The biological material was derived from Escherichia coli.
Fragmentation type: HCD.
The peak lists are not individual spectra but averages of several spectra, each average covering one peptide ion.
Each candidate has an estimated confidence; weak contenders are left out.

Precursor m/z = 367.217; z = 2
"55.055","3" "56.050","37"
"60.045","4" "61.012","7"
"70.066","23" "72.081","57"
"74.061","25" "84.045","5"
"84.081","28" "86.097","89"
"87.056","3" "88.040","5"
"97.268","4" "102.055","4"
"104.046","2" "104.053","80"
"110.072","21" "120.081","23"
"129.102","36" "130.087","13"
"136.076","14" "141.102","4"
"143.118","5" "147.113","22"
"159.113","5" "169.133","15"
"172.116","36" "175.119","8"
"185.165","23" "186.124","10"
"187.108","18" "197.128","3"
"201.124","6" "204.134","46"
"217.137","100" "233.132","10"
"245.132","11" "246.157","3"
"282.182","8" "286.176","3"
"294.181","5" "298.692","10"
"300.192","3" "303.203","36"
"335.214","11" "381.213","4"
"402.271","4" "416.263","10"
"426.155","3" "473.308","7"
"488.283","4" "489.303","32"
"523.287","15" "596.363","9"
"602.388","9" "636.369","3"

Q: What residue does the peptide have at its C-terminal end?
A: Residue: lysine (K).

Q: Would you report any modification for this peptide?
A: No reportable modification.

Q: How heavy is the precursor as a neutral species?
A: The calculation (m/z − 1.00728) × 2 returns 732.419 Da.

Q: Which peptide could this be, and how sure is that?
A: MLSVVGK (prob. 0.99)

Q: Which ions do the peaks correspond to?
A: 147.113 [y1], 204.134 [y2], 303.203 [y3], 402.271 [y4], 489.303 [y5], 602.388 [y6], 245.132 [b2], 129.102 [y1-18], 130.087 [y1-17], 186.124 [y2-18], 187.108 [y2-17], 286.176 [y3-17], 217.137 [a2], 201.124 [LS internal], 282.182 [LSV-18 internal], 300.192 [LSV internal], 60.045 [imm S], 72.081 [imm V], 84.081 [imm K-17], 86.097 [imm L/I], 104.053 [imm M]